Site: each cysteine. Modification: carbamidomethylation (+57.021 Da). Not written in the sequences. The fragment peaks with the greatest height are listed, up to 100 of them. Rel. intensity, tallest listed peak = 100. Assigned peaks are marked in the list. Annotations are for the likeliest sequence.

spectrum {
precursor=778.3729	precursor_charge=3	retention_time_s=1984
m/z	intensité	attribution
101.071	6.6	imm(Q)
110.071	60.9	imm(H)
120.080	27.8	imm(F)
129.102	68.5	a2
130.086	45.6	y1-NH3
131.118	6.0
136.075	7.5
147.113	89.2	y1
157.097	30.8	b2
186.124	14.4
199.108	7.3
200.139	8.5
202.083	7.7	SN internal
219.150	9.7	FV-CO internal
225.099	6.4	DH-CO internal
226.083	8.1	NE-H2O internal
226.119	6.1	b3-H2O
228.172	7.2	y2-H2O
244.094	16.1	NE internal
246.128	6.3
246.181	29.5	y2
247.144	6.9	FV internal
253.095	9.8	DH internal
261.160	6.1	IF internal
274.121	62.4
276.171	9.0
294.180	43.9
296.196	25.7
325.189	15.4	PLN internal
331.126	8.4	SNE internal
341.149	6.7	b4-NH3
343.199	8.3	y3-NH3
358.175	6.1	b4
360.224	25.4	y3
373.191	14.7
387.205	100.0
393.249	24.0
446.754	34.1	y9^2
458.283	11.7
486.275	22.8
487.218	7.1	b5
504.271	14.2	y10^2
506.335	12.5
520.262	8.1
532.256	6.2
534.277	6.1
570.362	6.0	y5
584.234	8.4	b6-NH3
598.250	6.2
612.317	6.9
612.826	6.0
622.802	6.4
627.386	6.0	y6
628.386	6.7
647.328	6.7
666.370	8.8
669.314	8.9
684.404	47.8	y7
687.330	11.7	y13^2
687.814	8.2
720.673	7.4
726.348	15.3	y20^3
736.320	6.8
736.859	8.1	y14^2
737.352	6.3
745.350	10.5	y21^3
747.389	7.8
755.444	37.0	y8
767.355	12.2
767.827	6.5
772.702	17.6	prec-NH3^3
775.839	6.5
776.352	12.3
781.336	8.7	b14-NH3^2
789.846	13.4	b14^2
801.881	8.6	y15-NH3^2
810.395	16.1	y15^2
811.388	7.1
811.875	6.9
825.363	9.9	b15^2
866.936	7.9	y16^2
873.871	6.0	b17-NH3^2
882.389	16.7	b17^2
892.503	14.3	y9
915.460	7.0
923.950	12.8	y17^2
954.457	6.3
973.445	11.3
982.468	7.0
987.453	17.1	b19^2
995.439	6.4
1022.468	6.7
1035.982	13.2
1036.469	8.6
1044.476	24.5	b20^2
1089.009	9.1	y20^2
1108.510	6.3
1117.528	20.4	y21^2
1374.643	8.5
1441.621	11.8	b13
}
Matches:
1. VGSNENIFVESQDHAGGPLNVK and a sodium ion in place of a proton (+21.982 Da), position not fixed by the fragments (fairly high, 90%)
Neutral mass: 2332.097 Da

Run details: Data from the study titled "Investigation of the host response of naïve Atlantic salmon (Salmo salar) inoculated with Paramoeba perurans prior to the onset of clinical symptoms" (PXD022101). The sample originates from Salmo salar. Sample details: material: blood serum. The digestion used trypsin. MS/MS on Q Exactive, fragmentation by HCD.